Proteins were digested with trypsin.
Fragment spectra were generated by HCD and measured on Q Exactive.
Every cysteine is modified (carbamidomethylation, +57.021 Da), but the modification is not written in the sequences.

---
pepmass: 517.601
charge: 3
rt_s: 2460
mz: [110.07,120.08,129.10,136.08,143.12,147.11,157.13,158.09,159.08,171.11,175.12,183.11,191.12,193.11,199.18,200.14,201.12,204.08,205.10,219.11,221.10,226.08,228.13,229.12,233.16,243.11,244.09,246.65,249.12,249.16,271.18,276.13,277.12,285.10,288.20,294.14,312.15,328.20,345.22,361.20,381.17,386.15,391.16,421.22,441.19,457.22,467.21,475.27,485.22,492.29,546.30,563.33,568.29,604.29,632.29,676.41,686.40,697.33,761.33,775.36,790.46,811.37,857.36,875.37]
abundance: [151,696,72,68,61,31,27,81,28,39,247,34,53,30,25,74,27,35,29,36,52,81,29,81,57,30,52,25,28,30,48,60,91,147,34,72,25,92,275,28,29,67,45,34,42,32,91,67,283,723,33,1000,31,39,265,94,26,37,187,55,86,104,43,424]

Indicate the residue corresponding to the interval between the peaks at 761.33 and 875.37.
For a gap of 114.04, the match is asparagine (N), with residue mass 114.04.

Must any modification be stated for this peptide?
Yes. Present: oxidation on M2.

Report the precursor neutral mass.
1549.781 Da. Working: subtract the proton mass 1.00728 from the m/z, then multiply by 3.

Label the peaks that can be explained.
175.12: y1; 288.20: y2; 345.22: y3; 492.29: y4; 246.65: y4++; 563.33: y5; 676.41: y6; 790.46: y7; 285.10: b2; 386.15: b3; 485.22: b4; 243.11: b4++; 632.29: b5; 761.33: b6; 381.17: b6++; 875.37: b7; 158.09: y1-NH3; 271.18: y2-NH3; 328.20: y3-NH3; 475.27: y4-NH3; 546.30: y5-NH3; 221.10: b2-CH4SO; 421.22: b4-CH4SO; 467.21: b4-H2O; 568.29: b5-CH4SO; 697.33: b6-CH4SO; 811.37: b7-CH4SO; 857.36: b7-H2O; 457.22: a4; 604.29: a5; 143.12: int. GL-CO; 171.11: int. GL; 183.11: int. TV-H2O; 191.12: int. AF-CO; 200.14: int. NI-CO; 201.12: int. TV; 205.10: int. FG; 219.11: int. AF; 226.08: int. EN-H2O; 228.13: int. NI; 244.09: int. EN; 249.12: int. FE-CO; 276.13: int. AFG; 277.12: int. FE; 391.16: int. FEN; 110.07: H immonium; 120.08: F immonium

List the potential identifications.
HM[Oxidation]TVFENIAFGLR 99%